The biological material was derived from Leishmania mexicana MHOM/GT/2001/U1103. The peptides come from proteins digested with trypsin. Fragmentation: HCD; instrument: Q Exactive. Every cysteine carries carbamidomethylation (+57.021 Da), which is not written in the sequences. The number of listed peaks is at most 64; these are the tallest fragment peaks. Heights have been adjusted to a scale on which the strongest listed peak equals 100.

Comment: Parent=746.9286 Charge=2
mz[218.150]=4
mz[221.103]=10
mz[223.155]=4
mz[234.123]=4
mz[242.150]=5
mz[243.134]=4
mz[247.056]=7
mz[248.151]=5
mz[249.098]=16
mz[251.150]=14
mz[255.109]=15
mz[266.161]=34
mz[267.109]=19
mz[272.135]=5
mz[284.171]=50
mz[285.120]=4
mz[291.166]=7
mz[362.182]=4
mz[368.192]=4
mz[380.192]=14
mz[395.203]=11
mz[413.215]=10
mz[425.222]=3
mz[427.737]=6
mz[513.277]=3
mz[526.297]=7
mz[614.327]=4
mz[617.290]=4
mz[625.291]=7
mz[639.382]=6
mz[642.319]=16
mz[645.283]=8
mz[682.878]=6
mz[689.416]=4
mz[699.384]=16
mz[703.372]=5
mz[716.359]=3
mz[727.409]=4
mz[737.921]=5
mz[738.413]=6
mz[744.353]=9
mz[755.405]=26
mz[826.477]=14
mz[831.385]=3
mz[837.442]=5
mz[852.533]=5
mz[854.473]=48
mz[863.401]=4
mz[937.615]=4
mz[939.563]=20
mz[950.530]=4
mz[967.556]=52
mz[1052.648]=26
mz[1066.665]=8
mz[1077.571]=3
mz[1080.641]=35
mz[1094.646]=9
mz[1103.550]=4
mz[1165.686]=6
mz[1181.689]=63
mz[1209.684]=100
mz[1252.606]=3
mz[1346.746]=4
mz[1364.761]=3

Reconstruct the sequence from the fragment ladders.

The neutral mass calculated from the precursor m/z 746.9286 and charge 2+ is 1491.843 Da.

y ladder, read from the C-terminal end, beginning with water plus a proton (19.018):
y2 284.171: +265.153 = a gap, perhaps H + K
y3 413.215: +129.044 = E
y4 526.297: +113.082 = L/I
y5 639.382: +113.085 = L/I
From the last y ion to the intact peptide (MH+): 853.47 = a stretch of undetermined residues

b ladder (N-terminus first), start = proton (1.007):
b2 272.135: +271.128 = a gap, perhaps D + R
b4 513.277: +241.142 = a gap, perhaps L/I + Q
b5 642.319: +129.042 = E
b6 755.405: +113.086 = L/I
b7 854.473: +99.068 = V
b8 967.556: +113.083 = L/I
b9 1080.641: +113.085 = L/I
b10 1209.684: +129.043 = E
b11 1346.746: +137.062 = H
From the final b ion to the full peptide (MH+, water subtracted): 128.09 = K

These steps get as far as [271.128][241.142]ELVLLEHK, leaving the gaps open. Each L may be isoleucine.

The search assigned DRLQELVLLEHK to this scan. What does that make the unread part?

- DR: calculated 271.128, observed 271.128
- LQ: calculated 241.143, observed 241.142
Total: 1491.841 Da calculated, 1491.843 Da from the precursor.

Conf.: 99%
Peak labels: int LQ 242.150, int EL 243.134, int EH-H2O 249.098, b_2-NH3 255.109, y_2-H2O 266.161, int EH 267.109, b_2 272.135, y_2 284.171, int LEH-H2O 362.182, b_3-NH3 368.192, int LEH 380.192, y_3-H2O 395.203, y_3 413.215, b_7++ 427.737, b_4 513.277, y_4 526.297, a_5 614.327, b_5-NH3 625.291, y_5 639.382, b_5 642.319, y_11++ 689.416, a_6 727.409, precursor-H2O++ 737.921, precursor-NH3++ 738.413, b_6 755.405, a_7 826.477, b_7-NH3 837.442, b_7 854.473, a_8 939.563, b_8-NH3 950.530, b_8 967.556, a_9 1052.648, b_9 1080.641, a_10 1181.689, b_10 1209.684, b_11 1346.746